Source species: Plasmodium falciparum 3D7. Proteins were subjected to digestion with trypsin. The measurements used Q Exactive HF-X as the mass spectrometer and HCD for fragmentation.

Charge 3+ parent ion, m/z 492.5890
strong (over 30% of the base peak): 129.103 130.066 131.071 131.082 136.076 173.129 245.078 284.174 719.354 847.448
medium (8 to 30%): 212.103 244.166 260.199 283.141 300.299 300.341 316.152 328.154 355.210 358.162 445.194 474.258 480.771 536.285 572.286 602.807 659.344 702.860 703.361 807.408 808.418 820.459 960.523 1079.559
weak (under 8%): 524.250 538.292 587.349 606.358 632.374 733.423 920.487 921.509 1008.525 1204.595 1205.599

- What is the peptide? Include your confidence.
    ASLDEIKFSYFR | 99%

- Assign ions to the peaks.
  572.286 y_4 | 719.354 y_5 | 847.448 y_6 | 960.523 y_7 | 480.771 y_7(2+) | 1204.595 y_9 | 602.807 y_9(2+) | 659.344 y_10(2+) | 702.860 y_11(2+) | 536.285 y_8-H2O(2+) | 131.082 a_2 | 244.166 a_3 | 316.152 internal-SLD | 358.162 internal-LDE | 445.194 internal-SLDE | 136.076 immonium Y | 1205.599 y_9 isotope